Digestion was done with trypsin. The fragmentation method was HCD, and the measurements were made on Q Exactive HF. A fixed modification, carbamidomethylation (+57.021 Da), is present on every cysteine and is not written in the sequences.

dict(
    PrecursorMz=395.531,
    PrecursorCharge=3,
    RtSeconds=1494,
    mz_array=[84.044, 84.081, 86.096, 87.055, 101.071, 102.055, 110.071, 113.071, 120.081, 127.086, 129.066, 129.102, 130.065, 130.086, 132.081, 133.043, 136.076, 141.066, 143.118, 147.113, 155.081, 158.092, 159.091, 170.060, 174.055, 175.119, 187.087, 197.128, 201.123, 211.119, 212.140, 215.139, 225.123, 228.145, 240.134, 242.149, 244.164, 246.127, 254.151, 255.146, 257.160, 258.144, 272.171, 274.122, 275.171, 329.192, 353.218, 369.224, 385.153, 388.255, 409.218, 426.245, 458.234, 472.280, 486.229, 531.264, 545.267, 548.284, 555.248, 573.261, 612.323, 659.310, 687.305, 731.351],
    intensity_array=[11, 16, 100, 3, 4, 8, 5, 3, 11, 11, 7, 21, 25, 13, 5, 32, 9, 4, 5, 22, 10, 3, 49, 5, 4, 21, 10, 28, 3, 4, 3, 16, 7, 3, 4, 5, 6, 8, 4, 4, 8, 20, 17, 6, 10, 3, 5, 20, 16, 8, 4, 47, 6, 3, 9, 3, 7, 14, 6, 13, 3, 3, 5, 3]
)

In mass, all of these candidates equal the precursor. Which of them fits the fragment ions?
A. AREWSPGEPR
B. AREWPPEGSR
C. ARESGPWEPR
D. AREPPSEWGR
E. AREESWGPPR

Pick E, AREESWGPPR.

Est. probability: 99%
Peak identities:
- immonium E-H2O, 84.044
- immonium E, 102.055
- y1-NH3, 158.092
- immonium W, 159.091
- y1, 175.119
- b2-NH3, 211.119
- b2, 228.145
- y2-NH3, 255.146
- y2, 272.171
- a3, 329.192
- y3, 369.224
- y4-NH3, 409.218
- y4, 426.245
- a4, 458.234
- b4, 486.229
- a5, 545.267
- b5-H2O, 555.248
- b5, 573.261
- y5, 612.323